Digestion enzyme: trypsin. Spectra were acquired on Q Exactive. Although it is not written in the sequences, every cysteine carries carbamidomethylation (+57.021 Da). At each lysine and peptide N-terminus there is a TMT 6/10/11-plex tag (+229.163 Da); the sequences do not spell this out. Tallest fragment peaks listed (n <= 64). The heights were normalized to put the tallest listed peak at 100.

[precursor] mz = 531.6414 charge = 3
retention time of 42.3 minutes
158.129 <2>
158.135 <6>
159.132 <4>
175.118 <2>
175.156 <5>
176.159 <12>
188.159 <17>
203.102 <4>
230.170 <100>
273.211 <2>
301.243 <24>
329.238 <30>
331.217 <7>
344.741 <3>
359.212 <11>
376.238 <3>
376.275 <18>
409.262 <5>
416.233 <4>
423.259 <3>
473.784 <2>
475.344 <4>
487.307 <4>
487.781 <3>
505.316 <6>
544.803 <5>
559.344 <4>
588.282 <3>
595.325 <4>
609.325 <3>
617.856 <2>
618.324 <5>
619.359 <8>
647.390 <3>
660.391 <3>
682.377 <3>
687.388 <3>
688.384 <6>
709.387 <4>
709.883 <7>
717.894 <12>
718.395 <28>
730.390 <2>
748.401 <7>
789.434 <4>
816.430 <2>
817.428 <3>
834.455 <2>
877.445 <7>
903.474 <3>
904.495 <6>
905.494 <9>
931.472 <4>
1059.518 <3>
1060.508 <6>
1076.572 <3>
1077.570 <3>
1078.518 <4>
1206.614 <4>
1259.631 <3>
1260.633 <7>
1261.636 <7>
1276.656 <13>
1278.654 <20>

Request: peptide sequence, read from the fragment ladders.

The precursor is at m/z 531.6414, its charge is 3+, and its neutral mass is 1591.902 Da.

With water plus a proton (19.018) as the starting point, the y ladder from the C-terminus reads:
y1 376.275: +357.257 = K(+229.16)
y2 505.316: +129.041 = E
y3 619.359: +114.043 = N
y4 748.401: +129.042 = E
y5 877.445: +129.044 = E
From the final y ion to the whole peptide (MH+): 715.46 = a gap consistent with E + K(+229.16), after taking off the terminal +229.16

Result: <715.46>EENEK, incomplete where a mass is shown.

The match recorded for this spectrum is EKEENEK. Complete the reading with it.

The gap of 715.46 is [TMT6plex]-EK[TMT6plex], calculated 715.463.
The peptide's calculated mass is 1591.903 Da.

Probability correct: 0.99
Ion assignments: 230.170 is cleaved tag | 376.275 is y1 | 359.212 is b1 | 619.359 is y3 | 331.217 is a1 | 748.401 is y4 | 877.445 is y5 | 505.316 is y2 | 544.803 is b5^2 | 487.307 is y2-H2O | 487.781 is b4^2 | 423.259 is b3^2 | 609.325 is b6^2 | 617.856 is y6^2 | 730.390 is y4-H2O